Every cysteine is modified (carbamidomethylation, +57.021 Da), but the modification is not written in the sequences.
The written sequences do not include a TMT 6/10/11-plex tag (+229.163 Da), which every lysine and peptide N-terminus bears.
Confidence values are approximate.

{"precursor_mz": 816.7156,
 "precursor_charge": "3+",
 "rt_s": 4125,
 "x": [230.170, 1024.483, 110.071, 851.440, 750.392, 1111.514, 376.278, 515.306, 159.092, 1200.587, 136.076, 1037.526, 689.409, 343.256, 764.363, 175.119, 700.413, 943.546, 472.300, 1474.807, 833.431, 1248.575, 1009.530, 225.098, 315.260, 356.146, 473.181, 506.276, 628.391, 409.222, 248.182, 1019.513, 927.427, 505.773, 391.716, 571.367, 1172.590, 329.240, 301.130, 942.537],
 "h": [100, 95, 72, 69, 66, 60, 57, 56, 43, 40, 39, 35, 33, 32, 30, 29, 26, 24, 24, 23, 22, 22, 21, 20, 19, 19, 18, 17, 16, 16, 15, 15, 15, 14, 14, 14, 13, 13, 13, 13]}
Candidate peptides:
1) YELDTWYHSPYPEEYAR (secure, 99%)
Elemental formula: C112[13C]4H155N24[15N]O34
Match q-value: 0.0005
Neutral mass: 2447.125 Da
Order not fixed by the main ion series: Y1-D4, P12-E14, Y15-A16
Ion assignments: {"imm H": 110.071, "imm Y": 136.076, "imm W": 159.092, "y1+": 175.119, "int HS": 225.098, "tag ion": 230.170, "int YH": 301.130, "int PEE": 356.146, "y3+": 409.222, "b4+": 750.392, "y6+": 764.363, "b5-H2O+": 833.431, "b5+": 851.440, "y7+": 927.427, "a6+": 1009.530, "b6-H2O+": 1019.513, "y8+": 1024.483, "b6+": 1037.526, "y9+": 1111.514, "a7+": 1172.590, "b7+": 1200.587, "y10+": 1248.575}

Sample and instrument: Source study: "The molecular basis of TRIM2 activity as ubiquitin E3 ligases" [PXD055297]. The study covers Homo sapiens and Mus musculus. The sample: method: TMT isobaric labelling, high pH reversed-phase fractionation, nanoLC-MS/MS DDA; fraction: fraction 10. For digestion, trypsin was used. Precursor fragmentation: HCD.